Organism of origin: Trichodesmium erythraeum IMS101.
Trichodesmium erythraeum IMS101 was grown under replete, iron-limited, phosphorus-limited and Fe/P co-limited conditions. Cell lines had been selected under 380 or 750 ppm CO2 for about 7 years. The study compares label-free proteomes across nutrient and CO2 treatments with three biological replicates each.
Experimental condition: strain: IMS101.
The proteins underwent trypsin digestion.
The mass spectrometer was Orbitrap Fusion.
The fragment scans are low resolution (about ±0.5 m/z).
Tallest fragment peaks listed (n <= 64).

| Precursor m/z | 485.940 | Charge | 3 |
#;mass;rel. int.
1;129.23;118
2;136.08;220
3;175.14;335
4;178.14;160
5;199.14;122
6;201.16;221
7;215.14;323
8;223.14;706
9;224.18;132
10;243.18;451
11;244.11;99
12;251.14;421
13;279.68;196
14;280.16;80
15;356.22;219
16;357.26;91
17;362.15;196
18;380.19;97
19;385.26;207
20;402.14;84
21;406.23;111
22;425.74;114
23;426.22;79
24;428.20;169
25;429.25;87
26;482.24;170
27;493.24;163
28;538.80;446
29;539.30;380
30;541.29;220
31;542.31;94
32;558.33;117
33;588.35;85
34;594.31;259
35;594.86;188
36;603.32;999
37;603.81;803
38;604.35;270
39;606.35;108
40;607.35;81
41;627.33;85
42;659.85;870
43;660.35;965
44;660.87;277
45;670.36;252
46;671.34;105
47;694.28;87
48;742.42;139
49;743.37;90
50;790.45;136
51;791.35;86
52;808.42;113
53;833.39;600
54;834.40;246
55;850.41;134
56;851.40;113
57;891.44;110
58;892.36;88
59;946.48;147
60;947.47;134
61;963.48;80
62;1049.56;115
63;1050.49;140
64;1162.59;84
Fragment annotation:
mz,ion
175.14,y1+ +R
558.33,y4+ +INR
279.68,y4++
850.41,y6+ +YE
425.74,y6++
963.48,y7+ +I
482.24,y7++
538.80,y8++ +L
603.32,y9++ +E
660.35,y10++ +L
251.14,b2+ +HL
380.19,b3+ +E
493.24,b4+ +L
606.35,b5+ +I
385.26,b6++ +Y
541.29,y4-NH3+
362.15,b3-H2O+
588.35,b5-H2O+
223.14,a2+
428.20,y3-NH3+ or b10+++
136.08,imm. Y
542.31,y4-NH3+ iso1
Proposed peptides:
1. HLELIYEINRR (99%)
Theoretical neutral mass: 1454.7994 Da; Share of listed intensity explained: 43%; Bond coverage: 8 of 10; Protein: Alpha-1,4 glucan phosphorylase (Tery_3694, Q10YB9); Position in protein: 400-410; Species: Trichodesmium erythraeum; Stretches of unproven order: I8-R10